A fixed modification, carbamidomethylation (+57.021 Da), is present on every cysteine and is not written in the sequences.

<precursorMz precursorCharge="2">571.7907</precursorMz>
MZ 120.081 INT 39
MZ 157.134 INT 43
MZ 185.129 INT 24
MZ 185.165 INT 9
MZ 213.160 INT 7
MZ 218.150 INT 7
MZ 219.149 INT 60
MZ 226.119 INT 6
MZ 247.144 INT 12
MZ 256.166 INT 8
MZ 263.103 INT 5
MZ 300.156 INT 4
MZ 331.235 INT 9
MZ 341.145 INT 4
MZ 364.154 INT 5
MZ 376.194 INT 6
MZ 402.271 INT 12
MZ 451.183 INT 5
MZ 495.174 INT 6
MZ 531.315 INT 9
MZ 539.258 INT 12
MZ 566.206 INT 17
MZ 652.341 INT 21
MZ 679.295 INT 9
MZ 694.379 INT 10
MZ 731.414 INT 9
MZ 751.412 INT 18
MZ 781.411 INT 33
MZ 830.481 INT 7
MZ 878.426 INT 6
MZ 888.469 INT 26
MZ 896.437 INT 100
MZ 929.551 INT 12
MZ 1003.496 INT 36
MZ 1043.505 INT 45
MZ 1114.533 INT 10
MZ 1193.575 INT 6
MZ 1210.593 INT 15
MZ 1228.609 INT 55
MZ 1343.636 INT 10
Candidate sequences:
* VFDSYEALAK - 0.99
Modified residues: none | Chemical formula: C53H79N11O17 | Calculated monoisotopic mass: 1141.5655 Da | Mass error: +1.1 ppm | Intensity explained: 59% | Bonds covered: 8 of 9 | Source protein: Trans-1,2-dihydrobenzene-1,2-diol dehydrogenase (LOC113502165, A0A7E5WFA4) | Observed mass: 1141.567 Da
Assigned peaks: 896.437 [y(8)] | 219.149 [a(2)] | 1043.505 [y(9)] | 157.134 [AL-CO internal] | 120.081 [imm(F)] | 781.411 [y(7)] | 185.129 [AL internal] | 402.271 [y(4)] | 247.144 [b(2)] | 694.379 [y(6)] | 331.235 [y(3)] | 531.315 [y(5)] | 256.166 [ALA internal] | 218.150 [y(2)] | 495.174 [DSYE internal] | 878.426 [y(8)-H2O] | 451.183 [SYEA internal] | 263.103 [FD internal]

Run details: Species in the dataset: Spodoptera frugiperda and Trichoplusia ni. Protease: trypsin. The software merged each recognised isotope cluster into one peak at charge 1.